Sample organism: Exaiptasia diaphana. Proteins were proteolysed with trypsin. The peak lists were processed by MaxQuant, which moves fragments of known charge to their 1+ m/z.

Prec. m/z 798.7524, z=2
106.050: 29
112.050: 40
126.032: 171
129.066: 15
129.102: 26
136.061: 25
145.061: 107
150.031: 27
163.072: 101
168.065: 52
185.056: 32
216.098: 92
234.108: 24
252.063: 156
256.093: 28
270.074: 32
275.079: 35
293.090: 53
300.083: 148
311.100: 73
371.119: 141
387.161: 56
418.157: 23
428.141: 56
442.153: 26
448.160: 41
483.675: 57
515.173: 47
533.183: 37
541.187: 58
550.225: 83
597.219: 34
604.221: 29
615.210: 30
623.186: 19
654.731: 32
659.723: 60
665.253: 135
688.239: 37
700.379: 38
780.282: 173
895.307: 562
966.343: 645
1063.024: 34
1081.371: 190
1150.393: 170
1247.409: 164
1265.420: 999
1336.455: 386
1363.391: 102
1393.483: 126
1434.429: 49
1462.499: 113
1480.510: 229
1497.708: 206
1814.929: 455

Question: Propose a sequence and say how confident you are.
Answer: RDDYDDDADS(ph)DAGS (secure)

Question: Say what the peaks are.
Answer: 106.050 -> y1 | 129.066 -> internal AG | 145.061 -> y2-H2O | 163.072 -> y2 | 216.098 -> y3-H2O | 234.108 -> y3 | 387.161 -> b3 | 418.157 -> y5-H3PO4 | 448.160 -> b7(2+) | 483.675 -> b8(2+) | 533.183 -> y6-H3PO4 | 541.187 -> b9(2+) | 550.225 -> b4 | 604.221 -> y7-H3PO4 | 665.253 -> b5 | 780.282 -> b6 | 895.307 -> b7 | 966.343 -> b8 | 1081.371 -> b9 | 1150.393 -> b10-H3PO4 | 1265.420 -> b11-H3PO4 | 1336.455 -> b12-H3PO4 | 1363.391 -> b11 | 1393.483 -> b13-H3PO4 | 1434.429 -> b12

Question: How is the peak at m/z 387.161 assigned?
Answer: m/z 387.161 is labelled b3, which refers to the first 3 residues (RDD), charge 1+.

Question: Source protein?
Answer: G-protein coupled receptors family 1 profile domain-containing protein (A0A913X7H3), residues 536 to 549.

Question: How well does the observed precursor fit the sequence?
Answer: The deviation from the calculated m/z of 798.7521 is +0.4 ppm.

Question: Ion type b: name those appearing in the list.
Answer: b3, b4, b5, b6, b7, b8, b9, b11 and b12.